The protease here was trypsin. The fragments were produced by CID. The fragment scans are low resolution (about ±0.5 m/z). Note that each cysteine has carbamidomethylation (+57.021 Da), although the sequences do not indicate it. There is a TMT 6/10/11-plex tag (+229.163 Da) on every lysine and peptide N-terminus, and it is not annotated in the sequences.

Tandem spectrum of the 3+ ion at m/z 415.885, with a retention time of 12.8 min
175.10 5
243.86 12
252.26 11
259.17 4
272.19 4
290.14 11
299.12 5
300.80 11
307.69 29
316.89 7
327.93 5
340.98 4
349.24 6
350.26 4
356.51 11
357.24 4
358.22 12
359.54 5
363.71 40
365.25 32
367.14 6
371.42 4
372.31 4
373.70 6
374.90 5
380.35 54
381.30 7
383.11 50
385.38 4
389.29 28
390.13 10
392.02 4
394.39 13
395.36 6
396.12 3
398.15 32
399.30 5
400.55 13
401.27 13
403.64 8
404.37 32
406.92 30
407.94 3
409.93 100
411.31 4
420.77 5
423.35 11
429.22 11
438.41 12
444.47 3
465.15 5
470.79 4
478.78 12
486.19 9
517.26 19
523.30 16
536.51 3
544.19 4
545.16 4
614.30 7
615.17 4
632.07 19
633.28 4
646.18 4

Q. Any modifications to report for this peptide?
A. No.

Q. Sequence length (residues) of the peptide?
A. Its length is 8 residues.

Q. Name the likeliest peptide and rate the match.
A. QQQDQVDR
ID confidence: almost certain
Other candidates: none close

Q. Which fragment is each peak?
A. 175.10 = y1, 259.17 = y4++, 290.14 = y2, 307.69 = y5-H2O++ or b3++, 358.22 = b1, 365.25 = b4++, 389.29 = y3, 390.13 = y3 iso1, 409.93 = p-H2O+++, 429.22 = b5++, 478.78 = b6++, 486.19 = b2, 517.26 = y4

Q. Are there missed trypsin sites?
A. No missed cleavages.

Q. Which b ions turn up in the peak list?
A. b1, b2, b4, b5 and b6.

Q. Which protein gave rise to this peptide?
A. Non-POU domain-containing octamer-binding protein (Nono, Q99K48), residues 282 to 289.